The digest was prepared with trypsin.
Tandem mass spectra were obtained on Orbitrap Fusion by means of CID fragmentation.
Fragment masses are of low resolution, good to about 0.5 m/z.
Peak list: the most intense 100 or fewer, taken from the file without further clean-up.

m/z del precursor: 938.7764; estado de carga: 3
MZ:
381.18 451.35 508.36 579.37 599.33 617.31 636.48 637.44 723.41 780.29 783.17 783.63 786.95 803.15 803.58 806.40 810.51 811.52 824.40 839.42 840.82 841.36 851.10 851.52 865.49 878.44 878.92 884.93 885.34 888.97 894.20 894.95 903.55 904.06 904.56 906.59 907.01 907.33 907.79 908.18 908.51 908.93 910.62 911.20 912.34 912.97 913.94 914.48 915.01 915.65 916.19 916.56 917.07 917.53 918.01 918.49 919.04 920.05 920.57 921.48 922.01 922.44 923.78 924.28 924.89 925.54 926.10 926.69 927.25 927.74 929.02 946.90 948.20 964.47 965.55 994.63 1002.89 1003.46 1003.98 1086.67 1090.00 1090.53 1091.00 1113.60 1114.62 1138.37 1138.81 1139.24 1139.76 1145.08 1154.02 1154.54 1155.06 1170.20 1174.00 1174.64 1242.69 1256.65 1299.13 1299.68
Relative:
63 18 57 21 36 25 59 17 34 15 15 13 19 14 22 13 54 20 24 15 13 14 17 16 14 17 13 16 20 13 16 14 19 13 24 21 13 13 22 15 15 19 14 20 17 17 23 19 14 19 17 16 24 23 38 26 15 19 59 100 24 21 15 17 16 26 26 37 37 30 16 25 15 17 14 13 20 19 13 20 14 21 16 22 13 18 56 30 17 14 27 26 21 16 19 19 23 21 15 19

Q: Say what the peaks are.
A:
451.35  y1
508.36  y2
579.37  y3
636.48  y4
637.44  y4 13C
723.41  y5
786.95  y13++
810.51  y6
811.52  y6 13C
851.52  y14++
908.18  y15++
964.47  y16++
1002.89  b17++
1086.67  y8
1090.00  b19++ or y18++
1113.60  b9
1114.62  b9 13C
1154.02  b21++
1242.69  b10
1299.68  b11

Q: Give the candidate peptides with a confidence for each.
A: EIETYHNLLEGGQEDFESSGAGK(+304.21)
Confidence in the match: very strong, 99%

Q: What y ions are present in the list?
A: y1, y2, y3, y4, y5, y6, y8, y13, y14, y15 and y16.

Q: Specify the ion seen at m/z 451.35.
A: Identity of m/z 451.35: y1 - the last residue (K), charge 1+.

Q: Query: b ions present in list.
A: b9, b10, b11, b17 and b21.